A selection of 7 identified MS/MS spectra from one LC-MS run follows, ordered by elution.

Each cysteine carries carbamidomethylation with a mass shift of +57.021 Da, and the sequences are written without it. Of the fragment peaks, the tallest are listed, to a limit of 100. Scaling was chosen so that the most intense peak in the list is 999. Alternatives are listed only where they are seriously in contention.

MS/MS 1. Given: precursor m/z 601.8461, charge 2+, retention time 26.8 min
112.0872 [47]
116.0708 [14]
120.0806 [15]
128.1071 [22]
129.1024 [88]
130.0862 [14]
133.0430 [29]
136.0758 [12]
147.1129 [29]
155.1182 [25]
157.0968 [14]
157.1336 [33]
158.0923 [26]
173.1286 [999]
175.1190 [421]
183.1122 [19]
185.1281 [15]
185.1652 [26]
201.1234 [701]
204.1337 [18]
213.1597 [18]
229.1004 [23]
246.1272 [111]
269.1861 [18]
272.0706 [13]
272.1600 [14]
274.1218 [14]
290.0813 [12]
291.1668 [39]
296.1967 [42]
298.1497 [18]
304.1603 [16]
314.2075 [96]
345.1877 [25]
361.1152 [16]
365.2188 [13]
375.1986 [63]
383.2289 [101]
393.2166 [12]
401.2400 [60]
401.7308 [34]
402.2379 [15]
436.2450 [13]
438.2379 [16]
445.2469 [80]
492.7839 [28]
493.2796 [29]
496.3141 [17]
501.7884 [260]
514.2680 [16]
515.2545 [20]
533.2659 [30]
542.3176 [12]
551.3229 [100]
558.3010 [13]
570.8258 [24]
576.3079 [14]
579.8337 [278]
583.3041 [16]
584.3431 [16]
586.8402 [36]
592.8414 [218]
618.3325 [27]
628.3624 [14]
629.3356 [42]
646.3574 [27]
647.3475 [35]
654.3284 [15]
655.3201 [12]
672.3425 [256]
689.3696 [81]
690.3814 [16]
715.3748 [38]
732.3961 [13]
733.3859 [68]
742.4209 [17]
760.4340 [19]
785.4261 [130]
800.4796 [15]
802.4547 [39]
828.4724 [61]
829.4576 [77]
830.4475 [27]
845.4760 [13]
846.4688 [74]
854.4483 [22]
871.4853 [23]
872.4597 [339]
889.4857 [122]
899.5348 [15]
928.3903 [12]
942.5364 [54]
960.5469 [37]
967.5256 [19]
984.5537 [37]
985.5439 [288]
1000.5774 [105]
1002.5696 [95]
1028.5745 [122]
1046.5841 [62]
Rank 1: TVLSIASRAER (high, 99%)
Explained intensity: 74%
Cleavages seen: 9 of 10
Observed mass: 1201.678 Da
Peak assignments:
112.0872 imm R-NH3
157.1336 int(IA-CO)
158.0923 y1-NH3
173.1286 a2
175.1190 y1
183.1122 b2-H2O
185.1281 int(IA)
185.1652 int(VL-CO)
201.1234 b2
213.1597 int(VL)
272.1600 int(SIA)
296.1967 b3-H2O
304.1603 y2
314.2075 b3
345.1877 y6(2+)
375.1986 y3
383.2289 b4-H2O
393.2166 y7-NH3(2+)
401.2400 b4
401.7308 y7(2+)
436.2450 y8-H2O(2+)
445.2469 y8(2+)
492.7839 y9-H2O(2+)
493.2796 y9-NH3(2+)
496.3141 b5-H2O
501.7884 y9(2+)
542.3176 y10-H2O(2+)
551.3229 y10(2+)
592.8414 precursor-H2O(2+)
618.3325 y5
672.3425 y6-NH3
689.3696 y6
785.4261 y7-NH3
802.4547 y7
872.4597 y8-NH3
889.4857 y8
899.5348 b9
984.5537 y9-H2O
985.5439 y9-NH3
1000.5774 a10
1002.5696 y9
1028.5745 b10

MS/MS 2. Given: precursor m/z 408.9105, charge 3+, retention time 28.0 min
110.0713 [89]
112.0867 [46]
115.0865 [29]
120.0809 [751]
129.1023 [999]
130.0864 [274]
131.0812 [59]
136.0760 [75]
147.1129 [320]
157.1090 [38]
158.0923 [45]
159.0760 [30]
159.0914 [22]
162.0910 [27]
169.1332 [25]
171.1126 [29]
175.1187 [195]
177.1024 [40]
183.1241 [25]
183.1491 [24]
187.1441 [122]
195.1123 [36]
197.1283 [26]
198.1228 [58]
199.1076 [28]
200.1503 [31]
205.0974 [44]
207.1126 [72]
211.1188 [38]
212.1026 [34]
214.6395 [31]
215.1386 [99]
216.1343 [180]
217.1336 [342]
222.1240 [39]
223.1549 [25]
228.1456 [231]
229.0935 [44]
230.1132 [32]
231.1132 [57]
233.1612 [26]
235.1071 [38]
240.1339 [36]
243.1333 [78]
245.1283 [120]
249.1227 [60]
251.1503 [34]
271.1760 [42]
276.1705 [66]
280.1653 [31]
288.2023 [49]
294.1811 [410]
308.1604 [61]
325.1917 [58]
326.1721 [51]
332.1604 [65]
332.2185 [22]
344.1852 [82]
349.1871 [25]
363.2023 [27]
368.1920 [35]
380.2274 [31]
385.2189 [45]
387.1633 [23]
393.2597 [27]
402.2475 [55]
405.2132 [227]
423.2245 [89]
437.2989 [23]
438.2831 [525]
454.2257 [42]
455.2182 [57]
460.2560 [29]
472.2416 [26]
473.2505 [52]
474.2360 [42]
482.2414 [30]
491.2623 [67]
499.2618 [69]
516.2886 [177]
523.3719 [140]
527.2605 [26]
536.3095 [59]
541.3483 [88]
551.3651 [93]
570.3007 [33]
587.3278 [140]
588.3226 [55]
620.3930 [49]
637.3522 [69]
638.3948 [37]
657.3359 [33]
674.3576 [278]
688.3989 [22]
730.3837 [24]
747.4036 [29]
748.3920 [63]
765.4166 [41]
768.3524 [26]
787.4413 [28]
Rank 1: RAPLLSANNLR (high, 99%)
Explained intensity: 27%
Cleavages seen: 8 of 10
Observed mass: 1223.710 Da
Peak assignments:
112.0867 imm R-NH3
157.1090 y1-H2O
158.0923 y1-NH3
175.1187 y1
200.1503 a2
211.1188 b2-NH3
228.1456 b2
271.1760 y2-NH3
288.2023 y2
385.2189 y3-NH3
387.1633 int(SANN)
402.2475 y3
438.2831 b4
460.2560 b9-H2O(2+)
499.2618 y4-NH3
516.2886 y4
523.3719 a5
551.3651 b5
570.3007 y5-NH3
587.3278 y5
620.3930 b6-H2O
638.3948 b6
657.3359 y6-NH3
674.3576 y6
787.4413 y7

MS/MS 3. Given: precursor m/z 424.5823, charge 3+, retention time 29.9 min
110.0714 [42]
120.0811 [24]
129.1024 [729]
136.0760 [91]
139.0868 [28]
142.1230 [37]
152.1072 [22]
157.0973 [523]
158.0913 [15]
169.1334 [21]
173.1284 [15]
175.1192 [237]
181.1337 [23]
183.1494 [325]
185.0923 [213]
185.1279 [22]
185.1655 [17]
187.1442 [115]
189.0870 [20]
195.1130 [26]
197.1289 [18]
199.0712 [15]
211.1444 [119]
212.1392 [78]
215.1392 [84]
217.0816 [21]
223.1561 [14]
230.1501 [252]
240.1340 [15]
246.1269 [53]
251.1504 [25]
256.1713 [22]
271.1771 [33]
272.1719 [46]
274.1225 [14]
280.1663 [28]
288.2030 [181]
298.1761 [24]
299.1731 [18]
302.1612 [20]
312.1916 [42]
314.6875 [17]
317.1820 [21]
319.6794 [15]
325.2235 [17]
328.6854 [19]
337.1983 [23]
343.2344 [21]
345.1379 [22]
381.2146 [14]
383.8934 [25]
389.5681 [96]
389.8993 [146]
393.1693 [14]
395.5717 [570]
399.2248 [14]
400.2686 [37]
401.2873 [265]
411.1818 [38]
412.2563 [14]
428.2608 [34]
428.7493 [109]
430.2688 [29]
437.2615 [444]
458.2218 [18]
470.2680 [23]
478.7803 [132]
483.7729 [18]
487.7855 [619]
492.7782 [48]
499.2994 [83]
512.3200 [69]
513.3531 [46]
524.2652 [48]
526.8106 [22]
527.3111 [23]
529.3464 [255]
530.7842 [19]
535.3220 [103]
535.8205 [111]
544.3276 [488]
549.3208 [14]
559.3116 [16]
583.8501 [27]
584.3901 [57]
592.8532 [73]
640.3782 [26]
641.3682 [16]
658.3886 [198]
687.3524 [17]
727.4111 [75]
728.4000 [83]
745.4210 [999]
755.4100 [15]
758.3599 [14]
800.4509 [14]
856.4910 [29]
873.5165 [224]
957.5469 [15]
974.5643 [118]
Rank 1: SPLTKSEQLLR (high, 99%)
Explained intensity: 77%
Cleavages seen: 10 of 10
Observed mass: 1270.725 Da
Peak assignments:
157.0973 a2
158.0913 y1-NH3
175.1192 y1
183.1494 int(PL-CO)
185.0923 b2
187.1442 int(LT-CO)
189.0870 int(SE-CO)
197.1289 int(LT-H2O)
199.0712 int(SE-H2O)
211.1444 int(PL)
212.1392 int(TK-H2O)
215.1392 int(LT)
217.0816 int(SE)
230.1501 int(TK)
271.1771 y2-NH3
280.1663 b3-H2O
288.2030 y2
298.1761 b3
299.1731 int(TKS-H2O)
312.1916 int(PLT)
317.1820 int(TKS)
325.2235 int(LTK-H2O)
343.2344 int(LTK)
345.1379 int(SEQ)
381.2146 b4-H2O
395.5717 y10(3+)
399.2248 b4
401.2873 y3
428.2608 y7-H2O(2+)
428.7493 y7-NH3(2+)
430.2688 int(LTKS)
437.2615 y7(2+)
458.2218 int(SEQL)
478.7803 y8-H2O(2+)
487.7855 y8(2+)
512.3200 y4-NH3
529.3464 y4
535.3220 y9-H2O(2+)
535.8205 y9-H2O(2+) 13C
544.3276 y9(2+)
583.8501 y10-H2O(2+)
592.8532 y10(2+)
640.3782 y5-H2O
641.3682 y5-NH3
658.3886 y5
727.4111 y6-H2O
728.4000 y6-NH3
745.4210 y6
856.4910 y7-NH3
873.5165 y7
974.5643 y8

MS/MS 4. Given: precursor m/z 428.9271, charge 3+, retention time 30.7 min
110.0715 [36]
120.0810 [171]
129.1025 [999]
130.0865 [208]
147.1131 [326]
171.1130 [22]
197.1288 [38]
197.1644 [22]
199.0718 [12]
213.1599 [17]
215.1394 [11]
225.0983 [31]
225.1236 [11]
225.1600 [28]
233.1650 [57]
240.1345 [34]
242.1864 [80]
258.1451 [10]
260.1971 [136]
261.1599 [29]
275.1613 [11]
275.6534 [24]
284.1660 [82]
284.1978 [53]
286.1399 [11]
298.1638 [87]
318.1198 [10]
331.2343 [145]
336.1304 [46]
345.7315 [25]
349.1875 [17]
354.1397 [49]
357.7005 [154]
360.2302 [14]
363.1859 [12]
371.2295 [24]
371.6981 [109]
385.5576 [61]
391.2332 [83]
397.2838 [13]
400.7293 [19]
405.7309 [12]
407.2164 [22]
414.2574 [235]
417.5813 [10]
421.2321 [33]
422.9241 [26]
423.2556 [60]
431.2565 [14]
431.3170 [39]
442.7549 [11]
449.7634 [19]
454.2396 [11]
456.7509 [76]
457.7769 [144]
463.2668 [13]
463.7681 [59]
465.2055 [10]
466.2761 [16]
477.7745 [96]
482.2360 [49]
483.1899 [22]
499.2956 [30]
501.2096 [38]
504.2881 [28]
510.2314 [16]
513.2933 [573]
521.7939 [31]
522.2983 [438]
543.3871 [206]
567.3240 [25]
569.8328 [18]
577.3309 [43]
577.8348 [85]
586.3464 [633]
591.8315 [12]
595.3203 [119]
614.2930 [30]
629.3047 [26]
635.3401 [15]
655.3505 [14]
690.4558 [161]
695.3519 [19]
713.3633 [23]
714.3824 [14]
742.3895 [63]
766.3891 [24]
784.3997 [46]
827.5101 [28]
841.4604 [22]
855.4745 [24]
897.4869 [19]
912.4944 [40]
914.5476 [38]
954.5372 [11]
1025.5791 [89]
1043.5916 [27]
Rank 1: LKESHFIVALK (high, 99%)
Explained intensity: 83%
Cleavages seen: 10 of 10
Observed mass: 1283.759 Da
Peak assignments:
110.0715 imm H
120.0810 imm F
129.1025 y1-H2O
130.0865 y1-NH3
147.1131 y1
171.1130 int(VA)
213.1599 int(IV)
225.0983 int(SH)
225.1600 b2-NH3
233.1650 int(FI-CO)
240.1345 int(KE-H2O)
242.1864 b2
258.1451 int(KE)
260.1971 y2
261.1599 int(FI)
284.1978 int(IVA)
298.1638 b5(2+)
331.2343 y3
336.1304 int(ESH-H2O)
345.7315 y6(2+)
354.1397 int(ESH)
360.2302 int(FIV)
363.1859 b6-NH3(2+)
371.2295 b3
371.6981 b6(2+)
391.2332 y10(3+)
397.2838 int(IVAL)
414.2574 y7(2+)
422.9241 precursor-H2O(3+)
423.2556 precursor-NH3(3+)
457.7769 y8(2+)
477.7745 b8(2+)
482.2360 int(KESH)
501.2096 int(ESHF)
504.2881 b9-H2O(2+)
513.2933 b9(2+)
522.2983 y9(2+)
543.3871 y5
567.3240 a5
569.8328 b10(2+)
577.8348 y10-NH3(2+)
586.3464 y10(2+)
595.3203 b5
690.4558 y6
742.3895 b6
827.5101 y7
855.4745 b7
914.5476 y8
954.5372 b8
1025.5791 b9
1043.5916 y9

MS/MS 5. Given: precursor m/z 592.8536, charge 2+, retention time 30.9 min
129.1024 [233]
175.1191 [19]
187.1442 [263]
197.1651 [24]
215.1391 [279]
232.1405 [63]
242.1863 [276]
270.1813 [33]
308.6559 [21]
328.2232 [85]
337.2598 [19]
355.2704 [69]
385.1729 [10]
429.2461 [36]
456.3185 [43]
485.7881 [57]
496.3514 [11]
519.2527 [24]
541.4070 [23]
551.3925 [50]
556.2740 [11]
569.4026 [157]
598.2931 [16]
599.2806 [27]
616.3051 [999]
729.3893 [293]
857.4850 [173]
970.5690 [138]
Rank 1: TILKIPSAEGR (high, 99%)
Explained intensity: 90%
Cleavages seen: 7 of 10
Observed mass: 1183.693 Da
Peak assignments:
175.1191 y1
187.1442 a2
215.1391 b2
232.1405 y2
242.1863 int(LK)
308.6559 y6(2+)
328.2232 b3
355.2704 int(ILK)
385.1729 int(PSAE)
429.2461 y8(2+)
456.3185 b4
485.7881 y9(2+)
519.2527 y5
541.4070 a5
551.3925 b5-H2O
569.4026 b5
598.2931 y6-H2O
599.2806 y6-NH3
616.3051 y6
729.3893 y7
857.4850 y8
970.5690 y9

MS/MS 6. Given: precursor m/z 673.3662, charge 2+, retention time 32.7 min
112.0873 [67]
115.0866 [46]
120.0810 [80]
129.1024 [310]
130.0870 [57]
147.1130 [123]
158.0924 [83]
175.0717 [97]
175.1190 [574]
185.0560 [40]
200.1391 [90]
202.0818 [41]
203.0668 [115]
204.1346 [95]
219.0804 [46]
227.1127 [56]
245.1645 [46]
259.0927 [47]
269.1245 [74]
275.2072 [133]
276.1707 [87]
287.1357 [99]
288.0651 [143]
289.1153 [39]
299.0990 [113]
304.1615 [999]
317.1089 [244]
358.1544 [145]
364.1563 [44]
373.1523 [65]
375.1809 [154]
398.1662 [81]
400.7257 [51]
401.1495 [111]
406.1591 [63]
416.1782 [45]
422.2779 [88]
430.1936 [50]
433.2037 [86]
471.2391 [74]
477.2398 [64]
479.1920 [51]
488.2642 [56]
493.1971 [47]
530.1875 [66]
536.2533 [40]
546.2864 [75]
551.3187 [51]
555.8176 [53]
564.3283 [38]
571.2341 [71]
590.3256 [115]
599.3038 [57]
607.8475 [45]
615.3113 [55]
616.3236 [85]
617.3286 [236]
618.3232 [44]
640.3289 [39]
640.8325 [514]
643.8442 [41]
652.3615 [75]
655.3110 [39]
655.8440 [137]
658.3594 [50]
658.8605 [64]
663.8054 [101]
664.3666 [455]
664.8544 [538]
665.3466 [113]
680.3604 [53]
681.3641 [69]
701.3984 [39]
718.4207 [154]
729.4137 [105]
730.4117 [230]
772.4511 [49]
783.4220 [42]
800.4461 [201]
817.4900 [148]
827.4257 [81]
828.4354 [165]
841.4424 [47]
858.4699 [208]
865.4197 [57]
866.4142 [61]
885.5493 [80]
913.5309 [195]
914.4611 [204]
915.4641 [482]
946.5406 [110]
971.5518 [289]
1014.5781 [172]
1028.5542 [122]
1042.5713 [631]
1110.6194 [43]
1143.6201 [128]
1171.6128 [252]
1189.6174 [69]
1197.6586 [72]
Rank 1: MSRLQLAIEER (high, 99%)
Explained intensity: 52%
Cleavages seen: 10 of 10
Observed mass: 1344.718 Da
Peak assignments:
112.0873 imm R-NH3
158.0924 y1-NH3
175.1190 y1
219.0804 b2
259.0927 int(EE)
287.1357 y2-NH3
304.1615 y2
358.1544 b3-NH3
375.1809 b3
400.7257 b7(2+)
416.1782 y3-NH3
433.2037 y3
471.2391 b4-NH3
488.2642 b4
546.2864 y4
555.8176 y9-NH3(2+)
564.3283 y9(2+)
599.3038 b5-NH3
607.8475 y10(2+)
616.3236 b5
617.3286 y5
664.3666 precursor-H2O(2+)
664.8544 precursor-NH3(2+)
729.4137 b6
730.4117 y6
772.4511 a7
783.4220 b7-NH3
800.4461 b7
841.4424 y7-NH3
858.4699 y7
913.5309 b8
971.5518 y8
1014.5781 a9
1042.5713 b9
1110.6194 y9-NH3
1143.6201 a10
1171.6128 b10
1197.6586 y10-NH3
Apparently also in the isolation window: DSNLSFEEFKK [z=2] - y1 147.1130, b2 203.0668, y2 275.2072, b3 317.1089, y3 422.2779, b4 430.1936, y4 551.3187, y5 680.3604, y6 827.4257, y7 914.4611

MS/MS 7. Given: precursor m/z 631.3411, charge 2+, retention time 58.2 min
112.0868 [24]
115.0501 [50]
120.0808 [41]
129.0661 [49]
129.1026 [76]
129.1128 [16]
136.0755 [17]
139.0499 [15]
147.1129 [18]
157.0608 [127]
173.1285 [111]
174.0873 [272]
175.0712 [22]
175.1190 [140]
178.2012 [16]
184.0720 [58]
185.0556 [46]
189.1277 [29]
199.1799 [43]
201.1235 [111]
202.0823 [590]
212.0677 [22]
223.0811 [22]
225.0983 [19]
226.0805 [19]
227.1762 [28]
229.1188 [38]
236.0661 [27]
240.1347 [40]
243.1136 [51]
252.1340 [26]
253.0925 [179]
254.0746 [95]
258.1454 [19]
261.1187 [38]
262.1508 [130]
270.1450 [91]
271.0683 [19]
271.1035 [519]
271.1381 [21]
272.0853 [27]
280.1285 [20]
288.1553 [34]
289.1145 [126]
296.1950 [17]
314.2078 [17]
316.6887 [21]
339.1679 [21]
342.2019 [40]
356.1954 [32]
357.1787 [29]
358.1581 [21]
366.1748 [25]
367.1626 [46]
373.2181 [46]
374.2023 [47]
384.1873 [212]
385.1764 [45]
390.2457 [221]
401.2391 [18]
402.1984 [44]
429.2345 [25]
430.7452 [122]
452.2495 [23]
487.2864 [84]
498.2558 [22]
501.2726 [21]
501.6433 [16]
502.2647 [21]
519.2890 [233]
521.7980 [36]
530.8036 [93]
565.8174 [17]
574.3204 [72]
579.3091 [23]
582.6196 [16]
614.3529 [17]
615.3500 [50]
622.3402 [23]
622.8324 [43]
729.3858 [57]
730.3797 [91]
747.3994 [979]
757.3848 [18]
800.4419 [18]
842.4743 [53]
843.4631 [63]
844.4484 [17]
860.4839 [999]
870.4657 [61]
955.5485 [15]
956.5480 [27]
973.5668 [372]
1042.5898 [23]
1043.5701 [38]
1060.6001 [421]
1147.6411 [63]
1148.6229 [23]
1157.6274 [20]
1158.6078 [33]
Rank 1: NSSLLDLEKSR (high, 99%)
Explained intensity: 85%
Cleavages seen: 10 of 10
Observed mass: 1260.668 Da
Peak assignments:
112.0868 imm R-NH3
129.1128 imm R
157.0608 int(SS-H2O)
173.1285 int(SL-CO)
174.0873 a2
175.0712 int(SS)
175.1190 y1
184.0720 b2-H2O
185.0556 b2-NH3
199.1799 int(LL-CO)
201.1235 int(SL)
202.0823 b2
227.1762 int(LL)
229.1188 int(LD)
240.1347 int(EK-H2O)
258.1454 int(EK)
261.1187 a3
262.1508 y2
270.1450 int(SSL-H2O)
271.1035 b3-H2O
272.0853 b3-NH3
288.1553 int(SSL)
289.1145 b3
296.1950 int(SLL-H2O)
314.2078 int(SLL)
316.6887 y5(2+)
342.2019 int(LLD)
358.1581 int(DLE)
373.2181 y3-NH3
374.2023 y6(2+)
384.1873 b4-H2O
385.1764 b4-NH3
390.2457 y3
401.2391 int(SSLL)
402.1984 b4
429.2345 int(SLLD)
430.7452 y7(2+)
487.2864 y8(2+)
498.2558 b5-NH3
501.2726 y4-H2O
502.2647 y4-NH3
519.2890 y4
521.7980 y9-H2O(2+)
530.8036 y9(2+)
574.3204 y10(2+)
615.3500 y5-NH3
622.3402 precursor-H2O(2+)
622.8324 precursor-NH3(2+)
729.3858 y6-H2O
730.3797 y6-NH3
747.3994 y6
842.4743 y7-H2O
843.4631 y7-NH3
860.4839 y7
955.5485 y8-H2O
956.5480 y8-NH3
973.5668 y8
1042.5898 y9-H2O
1043.5701 y9-NH3
1060.6001 y9
1147.6411 y10

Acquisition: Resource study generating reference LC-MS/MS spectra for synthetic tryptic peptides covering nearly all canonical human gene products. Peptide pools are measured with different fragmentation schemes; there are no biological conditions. Sample details: run type: standard. Dissociation method: HCD. No biological sample was used; the peptides were synthesised.